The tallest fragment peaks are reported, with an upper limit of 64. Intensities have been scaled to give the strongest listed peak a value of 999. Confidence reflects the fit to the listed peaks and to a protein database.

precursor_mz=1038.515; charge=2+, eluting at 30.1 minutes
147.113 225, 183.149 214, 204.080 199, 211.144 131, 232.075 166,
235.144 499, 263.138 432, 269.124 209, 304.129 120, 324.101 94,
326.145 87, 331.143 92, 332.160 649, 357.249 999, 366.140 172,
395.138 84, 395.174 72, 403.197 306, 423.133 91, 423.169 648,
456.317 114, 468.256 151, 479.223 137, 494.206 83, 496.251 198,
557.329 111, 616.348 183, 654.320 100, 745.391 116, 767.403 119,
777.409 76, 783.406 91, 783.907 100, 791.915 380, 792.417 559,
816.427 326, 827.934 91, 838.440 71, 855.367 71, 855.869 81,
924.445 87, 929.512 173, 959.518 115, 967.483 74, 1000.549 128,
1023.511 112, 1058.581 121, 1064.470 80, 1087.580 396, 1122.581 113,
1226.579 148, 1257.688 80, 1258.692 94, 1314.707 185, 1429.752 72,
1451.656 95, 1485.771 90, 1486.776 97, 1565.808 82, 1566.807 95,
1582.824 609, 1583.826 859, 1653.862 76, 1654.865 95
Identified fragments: 147.113 -> y1; 183.149 -> int PI-28; 204.080 -> int C[+57.0215]A-28; 211.144 -> int PI; 232.075 -> int C[+57.0215]A; 235.144 -> a2; 263.138 -> b2; 269.124 -> int PGN; 324.101 -> int YC[+57.0215]; 326.145 -> int PGNG; 357.249 -> y3; 395.138 -> int YC[+57.0215]A; 395.174 -> a3; 423.169 -> b3; 456.317 -> y4; 494.206 -> b4; 616.348 -> y5; 745.391 -> y6; 783.406 -> y16-17^2+; 783.907 -> y16-17^2+ M+1; 791.915 -> y16^2+; 792.417 -> y16^2+ M+1; 816.427 -> y7; 929.512 -> y8; 1000.549 -> y9; 1087.580 -> y10; 1257.688 -> y12; 1258.692 -> y12 M+1; 1314.707 -> y13; 1485.771 -> y15; 1486.776 -> y15 M+1; 1565.808 -> y16-17; 1566.807 -> y16-17 M+1; 1582.824 -> y16; 1583.826 -> y16 M+1; 1653.862 -> y17; 1654.865 -> y17 M+1
Peptide candidates:
1. VYC[+57.0215]APGNGGISAIAEC[+57.0215]VPIK | 0.99
Mods: carbamidomethylation on C3 and carbamidomethylation on C16; Calculated monoisotopic mass: 2075.0180 Da; Cleavages seen: 15 of 19; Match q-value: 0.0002; Species: Acetivibrio thermocellus; Precursor neutral mass: 2075.015 Da; Order not fixed by the main ion series: V1-Y2, G6-N7, G9-I10, P18-I19
Likely co-fragmented peptide: KYGFFEEYKTDDADVAIVVM[+15.9949]NSTAGTVK (3+), giving 496.251 -> b4; 777.409 -> y8; 924.445 -> y9; 1023.511 -> y10; 1064.470 -> b8; 1122.581 -> y11

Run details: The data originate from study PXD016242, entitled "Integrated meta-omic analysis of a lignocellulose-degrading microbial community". Sample details: organism: SEM1b microbial consortium (Ruminiclostridium thermocellum, Coprothermobacter proteolyticus, Methanothermobacter thermautotrophicus and others); material: cells from culture; medium: spruce cellulose medium; time: 18 h. Proteolysis: trypsin. Note that the data were acquired on Q Exactive with HCD fragmentation.